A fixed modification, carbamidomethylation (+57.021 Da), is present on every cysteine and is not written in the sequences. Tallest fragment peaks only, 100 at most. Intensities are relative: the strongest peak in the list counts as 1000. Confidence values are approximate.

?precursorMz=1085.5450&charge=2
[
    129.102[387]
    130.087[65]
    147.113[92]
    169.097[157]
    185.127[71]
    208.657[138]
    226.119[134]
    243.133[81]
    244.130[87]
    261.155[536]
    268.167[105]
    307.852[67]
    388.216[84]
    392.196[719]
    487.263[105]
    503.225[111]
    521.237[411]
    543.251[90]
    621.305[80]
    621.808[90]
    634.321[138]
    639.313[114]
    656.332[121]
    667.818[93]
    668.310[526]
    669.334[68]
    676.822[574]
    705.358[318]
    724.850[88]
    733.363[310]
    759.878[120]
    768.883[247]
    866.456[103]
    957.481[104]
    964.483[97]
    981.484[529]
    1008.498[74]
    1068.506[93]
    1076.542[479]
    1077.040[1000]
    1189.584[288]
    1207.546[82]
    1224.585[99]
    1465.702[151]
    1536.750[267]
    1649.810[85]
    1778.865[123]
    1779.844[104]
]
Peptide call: QEERLPIDENQLALEMNK 0.99
Formula: C91H152N26O33S
Theoretical neutral mass: 2169.0736 Da
Matched intensity: 83%
Bonds covered: 11 of 17
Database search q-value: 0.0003
Protein match: Neprilysin (MME, P08473)
Location: 258-275
Measured neutral mass: 2169.075 Da
Residues the ladder does not order: Q1-R4, P6-D8, E9-N10
Assignments: 1077.040 (prec-NH3²⁺) | 392.196 (y3) | 676.822 (b11²⁺) | 261.155 (y2) | 981.484 (b8) | 668.310 (b11-NH3²⁺) | 1076.542 (prec-H2O²⁺) | 521.237 (y4) | 129.102 (y1-H2O) | 705.358 (y6) | 733.363 (b12²⁺) | 1189.584 (y10) | 1536.750 (b13) | 768.883 (b13²⁺) | 634.321 (y5) | 1778.865 (b15) | 656.332 (b5) | 759.878 (b13-H2O²⁺) | 639.313 (b5-NH3) | 503.225 (y4-H2O) | 1224.585 (b10) | 964.483 (b8-NH3) | 667.818 (b11-H2O²⁺) | 147.113 (y1) | 543.251 (b4) | 724.850 (b12-NH3²⁺) | 244.130 (y2-NH3) | 1207.546 (b10-NH3) | 243.133 (int(LE)) | 185.127 (int(LA)) | 130.087 (y1-NH3)

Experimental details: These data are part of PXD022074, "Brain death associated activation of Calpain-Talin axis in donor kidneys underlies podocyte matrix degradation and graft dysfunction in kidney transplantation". Source species: Homo sapiens. Experimental condition: run type: fraction series; material: kidney cortex biopsy, pooled; fraction: gel slice 08. The digest was prepared with trypsin. The measurements were made on Q Exactive HF.